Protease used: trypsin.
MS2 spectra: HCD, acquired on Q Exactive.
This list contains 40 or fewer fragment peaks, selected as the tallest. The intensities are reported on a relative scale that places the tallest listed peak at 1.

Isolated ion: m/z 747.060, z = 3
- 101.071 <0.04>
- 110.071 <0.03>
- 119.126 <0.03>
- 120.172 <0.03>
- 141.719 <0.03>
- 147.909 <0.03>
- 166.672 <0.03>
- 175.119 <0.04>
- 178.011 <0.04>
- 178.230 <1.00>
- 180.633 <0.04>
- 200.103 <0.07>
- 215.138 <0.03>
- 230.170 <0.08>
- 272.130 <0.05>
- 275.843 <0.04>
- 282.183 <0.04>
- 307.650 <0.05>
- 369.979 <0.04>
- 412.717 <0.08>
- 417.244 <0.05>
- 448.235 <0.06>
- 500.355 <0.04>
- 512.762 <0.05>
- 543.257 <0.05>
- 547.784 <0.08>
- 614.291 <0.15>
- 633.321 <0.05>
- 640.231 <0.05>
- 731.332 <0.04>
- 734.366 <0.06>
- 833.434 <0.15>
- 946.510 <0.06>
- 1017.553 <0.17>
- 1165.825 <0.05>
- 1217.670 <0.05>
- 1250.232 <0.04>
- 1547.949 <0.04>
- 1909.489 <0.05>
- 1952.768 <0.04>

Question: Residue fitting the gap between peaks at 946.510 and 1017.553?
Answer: Subtraction gives 71.043, which matches the residue mass of alanine (A) (71.037).

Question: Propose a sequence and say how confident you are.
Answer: [+229.1629]-C[+57.0215]H[+15.9949]APLAQAQALVTSELER (probable)

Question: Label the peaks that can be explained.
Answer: 175.119 is y1, 417.244 is y3, 633.321 is y5, 734.366 is y6, 833.434 is y7, 946.510 is y8, 1017.553 is y9, 543.257 is b2, 272.130 is b2++, 614.291 is b3, 307.650 is b3++, 412.717 is b5++, 448.235 is b6++, 547.784 is b8++, 282.183 is internal-APL, 101.071 is Q immonium, 110.071 is H immonium, 230.170 is cleaved tag

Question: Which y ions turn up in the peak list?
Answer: y1, y3, y5, y6, y7, y8 and y9.

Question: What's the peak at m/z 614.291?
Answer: Ion b3 is the peak at m/z 614.291: the first 3 residues (CHA), charge 1+.